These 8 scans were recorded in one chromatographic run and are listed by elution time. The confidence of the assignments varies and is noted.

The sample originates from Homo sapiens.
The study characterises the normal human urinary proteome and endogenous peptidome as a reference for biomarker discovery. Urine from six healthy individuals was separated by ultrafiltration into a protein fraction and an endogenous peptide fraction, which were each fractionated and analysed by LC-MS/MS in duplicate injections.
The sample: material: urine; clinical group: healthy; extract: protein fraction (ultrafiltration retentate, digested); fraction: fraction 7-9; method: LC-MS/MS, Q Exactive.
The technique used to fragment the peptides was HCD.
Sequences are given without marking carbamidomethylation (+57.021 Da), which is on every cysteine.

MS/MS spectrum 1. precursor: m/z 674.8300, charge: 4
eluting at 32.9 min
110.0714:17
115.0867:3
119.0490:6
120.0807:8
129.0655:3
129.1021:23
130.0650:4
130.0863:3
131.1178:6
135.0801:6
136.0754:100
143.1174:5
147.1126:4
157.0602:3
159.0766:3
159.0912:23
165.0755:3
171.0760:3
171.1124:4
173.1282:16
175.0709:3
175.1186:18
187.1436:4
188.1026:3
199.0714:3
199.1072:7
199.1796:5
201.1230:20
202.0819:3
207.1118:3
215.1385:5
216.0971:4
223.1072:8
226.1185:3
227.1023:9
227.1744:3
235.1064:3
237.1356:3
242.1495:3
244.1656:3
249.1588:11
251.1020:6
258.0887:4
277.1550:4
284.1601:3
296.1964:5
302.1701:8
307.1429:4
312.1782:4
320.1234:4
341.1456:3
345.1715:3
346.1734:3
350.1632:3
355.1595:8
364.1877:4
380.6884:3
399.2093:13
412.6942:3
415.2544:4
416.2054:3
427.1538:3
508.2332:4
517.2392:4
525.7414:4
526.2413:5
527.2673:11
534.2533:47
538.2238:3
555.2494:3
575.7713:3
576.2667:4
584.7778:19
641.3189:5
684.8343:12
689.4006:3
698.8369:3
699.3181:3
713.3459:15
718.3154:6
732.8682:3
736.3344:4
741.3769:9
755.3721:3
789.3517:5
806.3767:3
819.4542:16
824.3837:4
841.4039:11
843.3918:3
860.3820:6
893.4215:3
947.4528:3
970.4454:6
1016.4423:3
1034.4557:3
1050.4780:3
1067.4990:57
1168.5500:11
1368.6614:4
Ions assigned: 175.1186: y1 | 312.1782: y2 | 399.2093: y3 | 216.0971: b2 | 806.3767: b7 | 526.2413: b10++ | 841.4039: b22+++ | 199.0714: b2-NH3 | 427.1538: b4-NH3 | 555.2494: b5-NH3 | 718.3154: b6-NH3 | 789.3517: b7-NH3 | 860.3820: b8-NH3 | 1034.4557: b10-NH3 | 517.2392: b10-H2O++ | 699.3181: b13-NH3++ | 755.3721: b14-H2O++ | 188.1026: a2 | 284.1601: internal-SLT-H2O | 302.1701: internal-SLT | 346.1734: internal-SYL-H2O | 364.1877: internal-SYL | 415.2544: internal-LSLT | 110.0714: imm(H) | 136.0754: imm(Y) | 159.0912: imm(W)
Call: QSNNKYAASSYLSLTPEQ[Deamidated]WKSHR (65%); else QSNN[Deamidated]KYAASSYLSLTPEQWKSHR (10%); else QSNNKYAASSYLSLTPEQWKSHR selected as M+1 (5%); else QSN[Deamidated]NKYAASSYLSLTPEQWKSHR (5%)

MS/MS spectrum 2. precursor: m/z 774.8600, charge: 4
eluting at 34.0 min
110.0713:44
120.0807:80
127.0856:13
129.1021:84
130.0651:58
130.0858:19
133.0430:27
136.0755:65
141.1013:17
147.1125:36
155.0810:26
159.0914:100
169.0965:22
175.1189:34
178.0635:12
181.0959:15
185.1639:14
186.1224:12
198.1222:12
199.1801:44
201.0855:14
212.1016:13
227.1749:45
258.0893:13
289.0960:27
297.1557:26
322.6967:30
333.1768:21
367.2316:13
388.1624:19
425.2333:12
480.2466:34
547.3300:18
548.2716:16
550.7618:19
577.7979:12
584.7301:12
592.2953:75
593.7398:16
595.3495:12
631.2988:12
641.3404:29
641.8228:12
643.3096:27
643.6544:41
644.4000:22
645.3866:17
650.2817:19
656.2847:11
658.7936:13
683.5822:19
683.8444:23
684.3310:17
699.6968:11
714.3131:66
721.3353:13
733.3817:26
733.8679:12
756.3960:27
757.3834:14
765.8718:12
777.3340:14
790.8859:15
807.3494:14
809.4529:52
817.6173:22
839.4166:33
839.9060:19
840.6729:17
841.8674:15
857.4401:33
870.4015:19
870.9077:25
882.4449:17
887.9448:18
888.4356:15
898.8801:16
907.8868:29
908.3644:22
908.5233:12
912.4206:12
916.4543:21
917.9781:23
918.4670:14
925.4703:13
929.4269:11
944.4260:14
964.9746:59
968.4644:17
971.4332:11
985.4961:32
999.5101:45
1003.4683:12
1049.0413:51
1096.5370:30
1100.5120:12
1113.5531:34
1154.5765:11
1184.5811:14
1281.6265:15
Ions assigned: 147.1125: y1 | 333.1768: y3 | 480.2466: y4 | 643.3096: y5 | 756.3960: y6 | 857.4401: y7 | 985.4961: y8 | 1113.5531: y9 | 1184.5811: y10 | 1281.6265: y11 | 289.0960: b2 | 388.1624: b3 | 631.2988: b5 | 593.7398: b10++ | 650.2817: b11++ | 714.3131: b12++ | 807.3494: b13++ | 907.8868: b15++ | 129.1021: y1-H2O | 130.0858: y1-NH3 | 839.4166: y7-H2O | 968.4644: y8-NH3 | 1096.5370: y9-NH3 | 548.2716: y9-H2O++ | 584.7301: b10-H2O++ | 841.8674: b14-H2O++ | 898.8801: b15-H2O++ | 133.0430: a1 | 297.1557: internal-PAQ | 110.0713: imm(H) | 120.0807: imm(F) | 136.0755: imm(Y) | 159.0914: imm(W)
Call: CQVKDHEDSSLQWSNPAQQTLYFGEK selected as M+1 (90%)

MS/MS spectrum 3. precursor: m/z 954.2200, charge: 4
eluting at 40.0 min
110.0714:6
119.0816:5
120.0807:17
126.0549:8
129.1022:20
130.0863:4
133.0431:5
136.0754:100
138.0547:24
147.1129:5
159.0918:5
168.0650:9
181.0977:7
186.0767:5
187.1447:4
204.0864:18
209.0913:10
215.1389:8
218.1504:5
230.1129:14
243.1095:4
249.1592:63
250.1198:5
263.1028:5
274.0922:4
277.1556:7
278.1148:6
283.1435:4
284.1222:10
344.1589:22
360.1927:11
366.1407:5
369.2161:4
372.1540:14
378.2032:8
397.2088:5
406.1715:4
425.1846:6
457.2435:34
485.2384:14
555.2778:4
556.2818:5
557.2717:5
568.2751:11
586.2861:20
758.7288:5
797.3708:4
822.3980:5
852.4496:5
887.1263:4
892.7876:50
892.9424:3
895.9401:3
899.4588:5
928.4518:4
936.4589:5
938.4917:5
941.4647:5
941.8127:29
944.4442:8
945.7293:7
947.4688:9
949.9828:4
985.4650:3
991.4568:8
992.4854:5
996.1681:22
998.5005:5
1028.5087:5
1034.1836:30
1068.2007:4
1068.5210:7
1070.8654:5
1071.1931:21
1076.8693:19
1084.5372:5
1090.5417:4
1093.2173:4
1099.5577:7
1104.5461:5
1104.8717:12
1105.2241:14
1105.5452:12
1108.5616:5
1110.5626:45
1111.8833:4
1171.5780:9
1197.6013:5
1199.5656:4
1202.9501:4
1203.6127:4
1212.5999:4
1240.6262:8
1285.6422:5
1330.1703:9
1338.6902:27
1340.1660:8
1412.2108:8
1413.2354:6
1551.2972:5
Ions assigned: 147.1129: y1 | 1240.6262: y21++ | 1338.6902: y23++ | 892.7876: y23+++ | 1412.2108: y24++ | 941.8127: y24+++ | 996.1681: y25+++ | 1034.1836: y26+++ | 1076.8693: y27+++ | 1110.5626: y28+++ | 209.0913: b2 | 372.1540: b3 | 485.2384: b4 | 586.2861: b5 | 991.4568: b8 | 129.1022: y1-H2O | 130.0863: y1-NH3 | 1203.6127: y20-NH3++ | 1330.1703: y23-NH3++ | 568.2751: b5-H2O | 181.0977: a2 | 344.1589: a3 | 457.2435: a4 | 949.9828: p-NH3++++ | 187.1447: internal-IT-CO | 215.1389: internal-IT | 230.1129: internal-TQ | 243.1095: internal-QN | 249.1592: internal-YI-CO | 250.1198: internal-NY-CO | 277.1556: internal-YI | 278.1148: internal-NY | 360.1927: internal-YIT-H2O | 378.2032: internal-YIT | 406.1715: internal-QNY | 425.1846: internal-NYF | 120.0807: imm(F) | 133.0431: imm(C(cam)) | 136.0754: imm(Y)
Call: [Gln->pyro-Glu]-QPYITQNYFPVGTVVEYECRPGYRREPSLSPK (90%)

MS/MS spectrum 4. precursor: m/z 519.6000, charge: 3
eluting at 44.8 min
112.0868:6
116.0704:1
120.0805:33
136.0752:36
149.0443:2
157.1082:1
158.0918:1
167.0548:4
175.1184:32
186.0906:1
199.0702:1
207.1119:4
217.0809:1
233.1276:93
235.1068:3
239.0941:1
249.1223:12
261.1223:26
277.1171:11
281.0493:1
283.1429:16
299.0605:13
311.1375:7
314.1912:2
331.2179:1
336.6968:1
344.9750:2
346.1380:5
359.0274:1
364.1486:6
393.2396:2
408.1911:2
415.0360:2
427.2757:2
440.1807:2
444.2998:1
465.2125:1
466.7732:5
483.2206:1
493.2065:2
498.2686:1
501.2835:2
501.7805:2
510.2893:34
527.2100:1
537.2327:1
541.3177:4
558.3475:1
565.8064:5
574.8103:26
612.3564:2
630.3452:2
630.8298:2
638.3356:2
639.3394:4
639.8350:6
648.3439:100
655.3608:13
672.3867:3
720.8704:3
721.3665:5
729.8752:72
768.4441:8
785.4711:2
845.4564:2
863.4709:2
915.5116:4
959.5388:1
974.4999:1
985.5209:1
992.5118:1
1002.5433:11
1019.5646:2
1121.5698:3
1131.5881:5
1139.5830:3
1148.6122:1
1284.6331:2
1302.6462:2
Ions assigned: 175.1184: y1 | 331.2179: y2 | 444.2998: y3 | 558.3475: y4 | 672.3867: y5 | 336.6968: y5++ | 785.4711: y6 | 393.2396: y6++ | 466.7732: y7++ | 1019.5646: y8 | 510.2893: y8++ | 1148.6122: y9 | 574.8103: y9++ | 648.3439: y10++ | 729.8752: y11++ | 261.1223: b2 | 408.1911: b3 | 537.2327: b4 | 157.1082: y1-H2O | 158.0918: y1-NH3 | 314.1912: y2-NH3 | 427.2757: y3-NH3 | 541.3177: y4-NH3 | 655.3608: y5-NH3 | 768.4441: y6-NH3 | 915.5116: y7-NH3 | 1002.5433: y8-NH3 | 501.2835: y8-H2O++ | 501.7805: y8-NH3++ | 1131.5881: y9-NH3 | 565.8064: y9-H2O++ | 639.3394: y10-H2O++ | 639.8350: y10-NH3++ | 720.8704: y11-H2O++ | 721.3665: y11-NH3++ | 233.1276: a2 | 199.0702: internal-ES-H2O | 207.1119: internal-SF-CO | 217.0809: internal-ES | 235.1068: internal-SF | 249.1223: internal-FE-CO | 277.1171: internal-FE | 283.1429: internal-YF-CO | 311.1375: internal-YF | 346.1380: internal-FES-H2O | 364.1486: internal-FES | 440.1807: internal-YFE | 527.2100: internal-YFES | 112.0868: imm(R-NH3) | 120.0805: imm(F) | 136.0752: imm(Y)
Call: PYFESFINNLRR selected as M+1 (90%)

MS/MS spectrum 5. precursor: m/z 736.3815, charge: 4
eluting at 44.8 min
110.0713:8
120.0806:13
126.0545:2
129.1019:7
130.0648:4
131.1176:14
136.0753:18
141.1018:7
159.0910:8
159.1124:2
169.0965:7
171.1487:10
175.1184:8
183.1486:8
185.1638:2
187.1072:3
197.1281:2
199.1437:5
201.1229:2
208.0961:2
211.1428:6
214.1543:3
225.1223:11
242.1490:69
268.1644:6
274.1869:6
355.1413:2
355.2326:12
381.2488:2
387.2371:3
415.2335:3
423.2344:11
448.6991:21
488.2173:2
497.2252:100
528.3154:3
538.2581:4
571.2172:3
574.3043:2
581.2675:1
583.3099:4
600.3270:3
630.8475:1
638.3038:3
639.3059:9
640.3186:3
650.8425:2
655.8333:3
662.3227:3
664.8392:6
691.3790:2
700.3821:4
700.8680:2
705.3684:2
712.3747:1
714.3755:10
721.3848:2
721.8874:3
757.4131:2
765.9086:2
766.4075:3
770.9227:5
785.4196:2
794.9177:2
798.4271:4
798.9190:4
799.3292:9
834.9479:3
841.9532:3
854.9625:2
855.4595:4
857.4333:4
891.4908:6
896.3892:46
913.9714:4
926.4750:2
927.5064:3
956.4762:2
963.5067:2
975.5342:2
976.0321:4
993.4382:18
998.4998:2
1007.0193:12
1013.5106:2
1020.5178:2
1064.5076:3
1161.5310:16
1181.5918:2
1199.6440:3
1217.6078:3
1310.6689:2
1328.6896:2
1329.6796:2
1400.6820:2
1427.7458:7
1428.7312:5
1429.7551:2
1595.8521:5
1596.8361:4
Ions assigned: 175.1184: y1 | 423.2344: y3 | 538.2581: y4 | 639.3059: y5 | 799.3292: y6 | 896.3892: y7 | 448.6991: y7++ | 993.4382: y8 | 497.2252: y8++ | 1161.5310: y10 | 581.2675: y10++ | 242.1490: b2 | 355.2326: b3 | 841.9532: b14++ | 891.4908: b15++ | 975.5342: b17++ | 488.2173: y8-H2O++ | 225.1223: b2-NH3 | 214.1543: a2 | 141.1018: internal-PA-CO | 169.0965: internal-PA | 183.1486: internal-LP-CO | 197.1281: internal-VP | 211.1428: internal-LP | 268.1644: internal-PLG | 355.1413: internal-PPC | 381.2488: internal-LPLG | 415.2335: internal-PLGF | 528.3154: internal-PLGFL | 571.2172: internal-PPCTD | 691.3790: internal-PLGFLY | 110.0713: imm(H) | 120.0806: imm(F) | 136.0753: imm(Y) | 976.0321: b17++ 13C
Call: LQLPLGFLYVHHTYVPAPPCTDFTR (90%)

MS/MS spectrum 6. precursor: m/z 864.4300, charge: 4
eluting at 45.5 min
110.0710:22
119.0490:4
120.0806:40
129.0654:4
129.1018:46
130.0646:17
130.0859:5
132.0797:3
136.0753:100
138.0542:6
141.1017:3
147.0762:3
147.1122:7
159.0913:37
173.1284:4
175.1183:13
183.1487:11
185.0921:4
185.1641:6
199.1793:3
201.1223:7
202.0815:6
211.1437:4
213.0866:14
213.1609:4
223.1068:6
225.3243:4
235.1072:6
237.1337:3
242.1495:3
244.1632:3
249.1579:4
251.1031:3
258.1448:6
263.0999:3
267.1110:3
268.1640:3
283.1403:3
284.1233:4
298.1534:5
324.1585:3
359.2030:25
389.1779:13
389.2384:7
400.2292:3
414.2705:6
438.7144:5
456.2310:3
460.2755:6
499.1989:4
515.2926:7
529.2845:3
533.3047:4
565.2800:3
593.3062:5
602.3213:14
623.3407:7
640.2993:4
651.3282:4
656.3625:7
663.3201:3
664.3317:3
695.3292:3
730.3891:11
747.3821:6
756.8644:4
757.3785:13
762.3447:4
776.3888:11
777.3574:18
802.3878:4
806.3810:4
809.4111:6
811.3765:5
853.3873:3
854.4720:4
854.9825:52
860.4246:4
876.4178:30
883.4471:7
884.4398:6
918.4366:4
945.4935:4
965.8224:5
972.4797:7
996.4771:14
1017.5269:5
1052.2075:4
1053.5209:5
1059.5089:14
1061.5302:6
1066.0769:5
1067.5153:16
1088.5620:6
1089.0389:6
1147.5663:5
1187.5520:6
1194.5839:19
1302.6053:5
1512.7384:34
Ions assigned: 147.1122: y1 | 389.2384: y3 | 460.2755: y4 | 623.3407: y5 | 809.4111: y6 | 972.4797: y7 | 1059.5089: y8 | 1302.6053: y10 | 1512.7384: y12 | 664.3317: y16+++ | 1194.5839: y21++ | 129.0654: b2 | 533.3047: b5 | 776.3888: b7 | 996.4771: b9 | 1067.5153: b10 | 640.2993: b12++ | 129.1018: y1-H2O | 130.0859: y1-NH3 | 258.1448: y2-H2O | 120.0806: b3-H2O++ | 515.2926: b5-H2O | 695.3292: b14-H2O++ | 183.1487: internal-PL-CO | 185.0921: internal-PD-CO | 211.1437: internal-PL | 213.0866: internal-PD | 223.1068: internal-SY-CO | 235.1072: internal-YA | 237.1337: internal-HV | 251.1031: internal-SY | 268.1640: internal-PLG | 284.1233: internal-APD | 389.1779: internal-YGAP | 110.0710: imm(H) | 136.0753: imm(Y) | 159.0913: imm(W)
Call: AGKYLNEYGAPDAGGLEHVPLGWSYWYALEK (90%)

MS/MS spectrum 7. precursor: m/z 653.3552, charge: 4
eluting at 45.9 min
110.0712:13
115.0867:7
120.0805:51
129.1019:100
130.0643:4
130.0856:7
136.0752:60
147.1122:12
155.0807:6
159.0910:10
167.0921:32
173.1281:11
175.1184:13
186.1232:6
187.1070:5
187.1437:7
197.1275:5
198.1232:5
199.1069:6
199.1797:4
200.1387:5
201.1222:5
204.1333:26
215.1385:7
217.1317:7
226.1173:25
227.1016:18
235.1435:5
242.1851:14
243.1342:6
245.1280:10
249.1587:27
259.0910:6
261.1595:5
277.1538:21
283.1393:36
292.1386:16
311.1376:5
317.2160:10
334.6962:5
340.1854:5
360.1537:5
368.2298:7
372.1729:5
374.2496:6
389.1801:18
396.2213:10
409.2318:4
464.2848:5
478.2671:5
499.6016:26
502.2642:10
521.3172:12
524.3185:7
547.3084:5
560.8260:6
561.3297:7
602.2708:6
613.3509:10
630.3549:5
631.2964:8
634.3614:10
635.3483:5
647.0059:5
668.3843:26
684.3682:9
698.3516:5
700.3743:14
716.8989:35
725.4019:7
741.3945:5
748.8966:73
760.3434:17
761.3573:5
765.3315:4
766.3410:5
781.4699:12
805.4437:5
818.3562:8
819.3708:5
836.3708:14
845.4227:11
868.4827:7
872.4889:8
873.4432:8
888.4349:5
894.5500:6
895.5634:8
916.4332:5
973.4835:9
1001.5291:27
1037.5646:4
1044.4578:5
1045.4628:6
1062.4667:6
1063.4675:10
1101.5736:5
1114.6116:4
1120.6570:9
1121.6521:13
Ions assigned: 147.1122: y1 | 204.1333: y2 | 317.2160: y3 | 464.2848: y4 | 698.3516: y6 | 845.4227: y7 | 973.4835: y8 | 1101.5736: y9 | 700.3743: y12++ | 748.8966: y13++ | 499.6016: y13+++ | 805.4437: y14++ | 242.1851: b2 | 630.3549: b5 | 872.4889: b7 | 1001.5291: b8 | 1114.6116: b9 | 129.1019: y1-H2O | 130.0856: y1-NH3 | 186.1232: y2-H2O | 187.1070: y2-NH3 | 716.8989: y13-CH4SO++ | 283.1393: internal-PGQ | 340.1854: internal-ELP | 372.1729: internal-LEE | 389.1801: internal-PQY | 396.2213: internal-LPGQ | 502.2642: internal-PQYL | 524.3185: internal-PGQLK | 120.0805: imm(F) | 136.0752: imm(Y)
Call: LKPQYLEELPGQLKQFSM[Oxidation]FLGK (99%)

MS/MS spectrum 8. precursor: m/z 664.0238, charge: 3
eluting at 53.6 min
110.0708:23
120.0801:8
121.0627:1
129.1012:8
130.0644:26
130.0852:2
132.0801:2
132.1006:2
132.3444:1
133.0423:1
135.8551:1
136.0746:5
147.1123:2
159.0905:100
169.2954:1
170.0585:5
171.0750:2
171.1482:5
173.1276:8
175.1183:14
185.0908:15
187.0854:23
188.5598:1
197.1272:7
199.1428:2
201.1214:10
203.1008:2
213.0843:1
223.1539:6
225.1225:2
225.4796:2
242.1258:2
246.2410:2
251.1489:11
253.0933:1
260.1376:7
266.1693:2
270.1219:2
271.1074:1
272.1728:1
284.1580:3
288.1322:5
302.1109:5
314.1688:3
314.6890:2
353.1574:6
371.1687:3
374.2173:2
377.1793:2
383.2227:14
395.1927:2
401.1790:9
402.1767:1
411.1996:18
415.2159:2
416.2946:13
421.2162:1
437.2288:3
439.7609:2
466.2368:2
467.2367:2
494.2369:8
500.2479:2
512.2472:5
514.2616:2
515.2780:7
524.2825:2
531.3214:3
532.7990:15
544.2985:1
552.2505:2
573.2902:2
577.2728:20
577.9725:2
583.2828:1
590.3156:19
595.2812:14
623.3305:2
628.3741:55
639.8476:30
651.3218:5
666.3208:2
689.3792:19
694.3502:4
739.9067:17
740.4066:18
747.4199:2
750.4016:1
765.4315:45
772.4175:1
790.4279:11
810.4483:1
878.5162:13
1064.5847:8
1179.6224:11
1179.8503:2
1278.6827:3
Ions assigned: 175.1183: y1 | 416.2946: y3 | 531.3214: y4 | 266.1693: y4++ | 628.3741: y5 | 314.6890: y5++ | 765.4315: y6 | 383.2227: y6++ | 878.5162: y7 | 439.7609: y7++ | 1064.5847: y8 | 532.7990: y8++ | 1179.6224: y9 | 590.3156: y9++ | 1278.6827: y10 | 639.8476: y10++ | 689.3792: y11++ | 739.9067: y12++ | 790.4279: y13++ | 225.1225: b2 | 411.1996: b3 | 512.2472: b4 | 747.4199: y6-H2O | 374.2173: y6-H2O++ | 524.2825: y8-NH3++ | 494.2369: b4-H2O | 595.2812: b5-H2O | 694.3502: b6-H2O | 197.1272: a2 | 171.1482: internal-VV-CO | 173.1276: internal-TV-CO | 185.0908: internal-PD-CO | 199.1428: internal-VV | 201.1214: internal-TV | 203.1008: internal-TT | 213.0843: internal-PD | 223.1539: internal-IH-CO | 251.1489: internal-IH | 260.1376: internal-WT-CO | 270.1219: internal-WT-H2O | 288.1322: internal-WT | 302.1109: internal-DW | 314.1688: internal-VVD | 401.1790: internal-VDW | 415.2159: internal-TVVD | 437.2288: internal-WIH | 500.2479: internal-VVDW | 514.2616: internal-VDWI | 552.2505: internal-DWIH | 110.0708: imm(H) | 159.0905: imm(W) | 740.4066: y12++ 13C
Call: [Gln->pyro-Glu]-QIWTTVVDWIHPDLKR (99%)